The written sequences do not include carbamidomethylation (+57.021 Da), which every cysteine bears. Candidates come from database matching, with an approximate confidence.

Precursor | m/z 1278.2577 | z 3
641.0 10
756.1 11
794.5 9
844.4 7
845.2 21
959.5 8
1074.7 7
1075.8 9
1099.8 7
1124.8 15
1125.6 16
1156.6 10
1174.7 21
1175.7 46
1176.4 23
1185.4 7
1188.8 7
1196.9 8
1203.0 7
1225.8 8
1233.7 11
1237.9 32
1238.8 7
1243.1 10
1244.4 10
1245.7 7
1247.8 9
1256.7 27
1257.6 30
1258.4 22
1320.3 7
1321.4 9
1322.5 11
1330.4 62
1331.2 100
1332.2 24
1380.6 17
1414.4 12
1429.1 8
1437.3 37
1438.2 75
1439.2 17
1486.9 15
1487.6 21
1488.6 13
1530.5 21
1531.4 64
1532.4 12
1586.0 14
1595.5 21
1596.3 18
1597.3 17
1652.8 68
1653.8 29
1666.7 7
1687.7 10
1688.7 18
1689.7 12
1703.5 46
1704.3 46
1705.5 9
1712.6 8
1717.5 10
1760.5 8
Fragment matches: y11++ = 641.0; y20++ = 1175.7; y21++ +Y = 1257.6; y22++ +F = 1330.4; y27++ = 1595.5; y28++ +D = 1652.8; y29++ +T = 1703.5; b10 = 1074.7; b29++ = 1666.7; b11-NH3 = 1156.6; b19++ or y19++ = 1124.8; y24++ or b25++ = 1437.3; y25++ or b26++ = 1487.6
Best hit: LNSLTDESVDVFYTCTLCQ[+0.9840]SFAPSHVCVVTPER, 0.30; else LN[+0.9840]SLTDESVDVFYTCTLCQSFAPSHVCVVTPER, 0.10; else other, 0.60

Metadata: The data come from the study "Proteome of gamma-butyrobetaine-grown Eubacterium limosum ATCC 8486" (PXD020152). Sample from Eubacterium limosum. Sample conditions: strain: ATCC 8486; genome: CP019962.1; material: cells; treatment: gamma-butyrobetaine as growth substrate; dose: 50 mM; medium: defined anaerobic low salt medium. Proteolytic enzyme: trypsin. Acquisition instrument: Orbitrap Fusion. Fragments were measured at unit resolution, so match them within 0.5 m/z.